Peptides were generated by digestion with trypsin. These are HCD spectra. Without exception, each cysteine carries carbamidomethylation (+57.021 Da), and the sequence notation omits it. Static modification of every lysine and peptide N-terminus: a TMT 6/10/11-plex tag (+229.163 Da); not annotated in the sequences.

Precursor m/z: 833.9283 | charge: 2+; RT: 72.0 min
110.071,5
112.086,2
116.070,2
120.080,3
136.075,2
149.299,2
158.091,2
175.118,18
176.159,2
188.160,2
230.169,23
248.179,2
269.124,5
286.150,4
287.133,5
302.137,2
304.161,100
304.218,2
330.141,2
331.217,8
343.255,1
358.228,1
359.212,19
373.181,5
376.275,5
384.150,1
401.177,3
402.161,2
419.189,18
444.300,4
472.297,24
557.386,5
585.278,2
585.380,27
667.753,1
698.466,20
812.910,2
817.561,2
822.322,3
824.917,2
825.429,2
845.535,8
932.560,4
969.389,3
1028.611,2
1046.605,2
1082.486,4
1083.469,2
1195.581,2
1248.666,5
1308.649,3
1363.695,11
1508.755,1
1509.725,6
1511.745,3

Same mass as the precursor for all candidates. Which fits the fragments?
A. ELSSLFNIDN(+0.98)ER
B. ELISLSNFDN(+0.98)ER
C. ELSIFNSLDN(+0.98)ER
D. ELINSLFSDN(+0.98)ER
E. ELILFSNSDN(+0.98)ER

Option E.

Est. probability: 99%
Peak labels: 175.118 = y1, 304.161 = y2, 419.189 = y3, 822.322 = y7, 969.389 = y8, 1082.486 = y9, 1308.649 = y11, 359.212 = b1, 472.297 = b2, 585.380 = b3, 698.466 = b4, 845.535 = b5, 932.560 = b6, 1046.605 = b7, 1248.666 = b9, 1363.695 = b10, 158.091 = y1-NH3, 286.150 = y2-H2O, 287.133 = y2-NH3, 401.177 = y3-H2O, 402.161 = y3-NH3, 331.217 = a1, 444.300 = a2, 557.386 = a3, 824.917 = precursor-H2O++, 112.086 = imm. R-NH3, 120.080 = imm. F, 230.169 = whole tag